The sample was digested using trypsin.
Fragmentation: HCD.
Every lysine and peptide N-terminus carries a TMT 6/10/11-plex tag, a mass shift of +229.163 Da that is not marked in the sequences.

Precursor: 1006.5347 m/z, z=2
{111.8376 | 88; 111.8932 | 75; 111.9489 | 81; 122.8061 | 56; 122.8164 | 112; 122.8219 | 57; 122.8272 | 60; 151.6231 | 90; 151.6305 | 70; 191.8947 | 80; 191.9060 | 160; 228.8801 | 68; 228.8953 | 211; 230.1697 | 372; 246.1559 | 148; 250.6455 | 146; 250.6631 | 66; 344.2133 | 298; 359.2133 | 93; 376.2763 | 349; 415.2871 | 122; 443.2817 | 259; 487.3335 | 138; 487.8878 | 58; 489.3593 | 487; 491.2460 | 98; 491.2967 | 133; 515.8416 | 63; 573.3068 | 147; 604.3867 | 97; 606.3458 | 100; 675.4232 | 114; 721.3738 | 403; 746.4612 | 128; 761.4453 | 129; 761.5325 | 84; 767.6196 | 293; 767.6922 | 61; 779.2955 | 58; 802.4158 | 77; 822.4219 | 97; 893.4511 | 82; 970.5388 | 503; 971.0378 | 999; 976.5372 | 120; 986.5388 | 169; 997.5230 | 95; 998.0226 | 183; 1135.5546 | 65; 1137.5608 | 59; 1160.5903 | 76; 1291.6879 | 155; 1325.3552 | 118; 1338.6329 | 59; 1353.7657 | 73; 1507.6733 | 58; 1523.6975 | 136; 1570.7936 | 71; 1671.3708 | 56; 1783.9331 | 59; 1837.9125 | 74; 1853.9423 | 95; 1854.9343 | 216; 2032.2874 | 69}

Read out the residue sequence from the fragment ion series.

Precursor: m/z 1006.5347; charge: 2+; neutral mass: 2011.055 Da.

Reading from the C-terminal end, the y series starts at water plus a proton (19.018):
y1 376.2763: +357.2585 = K(+229.16)
y2 489.3593: +113.0830 = L/I
y3 604.3867: +115.0274 = D
y4 675.4232: +71.0365 = A
y5 746.4612: +71.0380 = A
y(n) 1291.6879: +545.2267 = a gap, left open
Subtract the last y ion from the whole peptide (MH+): 720.37 = a gap, left open

b ladder from the N-terminus, baseline proton = 1.007:
b1 344.2133: +343.2060 = N with the terminal +229.16
b2 443.2817: +99.0684 = V
b3 606.3458: +163.0641 = Y
b4 721.3738: +115.0280 = D
b5 822.4219: +101.0481 = T
b6 893.4511: +71.0292 = A
b8 1135.5546: +242.1035 = maybe N + Q; order not shown
b(n) 1523.6975: +388.1429 = a gap, left open
From the final b ion to the full peptide (MH+, water subtracted): 470.35 = maybe K(+229.16) + L/I; order not shown

Given the precursor mass, the b ion at 1135.5546 and the y ion at 746.4612 break bonds that are 131.05 apart: M

Reading, N- to C-terminus: NVYDTA[gap 242.1035]MAADLK (unresolved stretches are given as masses). I and L are not distinguished.

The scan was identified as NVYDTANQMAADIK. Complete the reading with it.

242.1035 Da is NQ, whose residues add up to 242.102.
The whole peptide comes to 2011.045 Da, against 2011.055 measured.

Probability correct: 0.99
Assignments:
230.1697  intact tag
344.2133  b1
376.2763  y1
415.2871  a2
443.2817  b2
489.3593  y2
604.3867  y3
606.3458  b3
675.4232  y4
721.3738  b4
746.4612  y5
822.4219  b5
893.4511  b6
997.5230  prec-H2O²⁺
998.0226  prec-NH3²⁺
1135.5546  b8
1291.6879  y10
1523.6975  b12